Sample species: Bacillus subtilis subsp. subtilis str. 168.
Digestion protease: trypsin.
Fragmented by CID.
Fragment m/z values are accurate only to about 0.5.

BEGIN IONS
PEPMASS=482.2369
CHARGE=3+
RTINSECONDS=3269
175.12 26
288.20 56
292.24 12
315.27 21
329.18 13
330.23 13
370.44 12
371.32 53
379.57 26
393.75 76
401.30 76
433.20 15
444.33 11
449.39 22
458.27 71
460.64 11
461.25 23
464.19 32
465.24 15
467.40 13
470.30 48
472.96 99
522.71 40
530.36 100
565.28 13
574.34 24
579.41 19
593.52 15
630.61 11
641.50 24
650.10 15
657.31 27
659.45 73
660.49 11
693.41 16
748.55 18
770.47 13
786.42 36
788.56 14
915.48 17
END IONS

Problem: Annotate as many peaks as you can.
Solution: y1 +R 175.12, y2 +L 288.20, y3 +I 401.30, y4 +E 530.36, y5 +E 659.45, y5++ 330.23, y6 +E 788.56, y10++ 641.50, b2 +YK 292.24, b5 +DSY 657.31, b5++ 329.18, b6 +E 786.42, b6++ 393.75, b7 +E 915.48, b7++ 458.27, b8++ +E 522.71, b9++ +I 579.41, y6-H2O 770.47, y7-H2O++ 467.40, b7-H2O++ 449.39, y5 isotope 660.49

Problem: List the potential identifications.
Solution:
- YKDSYEEEILR - high

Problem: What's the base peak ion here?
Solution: m/z 530.36 is due to y4, that is, the last 4 residues (EILR), charge 1+.

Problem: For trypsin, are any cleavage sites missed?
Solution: missed=1; after K2.

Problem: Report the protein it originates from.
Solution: Uncharacterized oxidoreductase YrbE (yrbE, O05389), residues 283 to 293.